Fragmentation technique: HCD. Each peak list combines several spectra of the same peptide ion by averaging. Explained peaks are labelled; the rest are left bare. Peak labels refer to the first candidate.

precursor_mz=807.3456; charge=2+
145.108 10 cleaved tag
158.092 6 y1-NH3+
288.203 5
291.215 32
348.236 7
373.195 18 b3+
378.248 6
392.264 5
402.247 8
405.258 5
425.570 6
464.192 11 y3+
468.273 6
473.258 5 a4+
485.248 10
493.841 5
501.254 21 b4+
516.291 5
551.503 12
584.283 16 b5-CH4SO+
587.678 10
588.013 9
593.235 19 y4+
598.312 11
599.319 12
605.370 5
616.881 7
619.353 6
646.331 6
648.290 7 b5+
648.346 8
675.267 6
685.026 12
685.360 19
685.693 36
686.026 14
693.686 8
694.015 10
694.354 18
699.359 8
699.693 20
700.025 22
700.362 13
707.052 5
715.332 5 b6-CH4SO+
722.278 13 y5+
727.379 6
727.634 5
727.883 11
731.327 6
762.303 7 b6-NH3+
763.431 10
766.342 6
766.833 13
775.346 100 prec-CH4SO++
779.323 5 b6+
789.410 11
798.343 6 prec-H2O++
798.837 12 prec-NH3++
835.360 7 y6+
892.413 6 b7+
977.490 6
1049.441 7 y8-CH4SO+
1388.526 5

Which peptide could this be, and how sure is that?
{"[iTRAQ4plex]-GGNQM[Oxidation]MIEEC[Carbamidomethyl]ER": "high, 90%", "[iTRAQ4plex]-GGNQMM[Oxidation]IEEC[Carbamidomethyl]ER": "very low, 10%"}
Positional isomers that this scan does not fully resolve.

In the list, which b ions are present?
b3, b4, b5, b6 and b7.

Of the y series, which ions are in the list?
y3, y4, y5 and y6.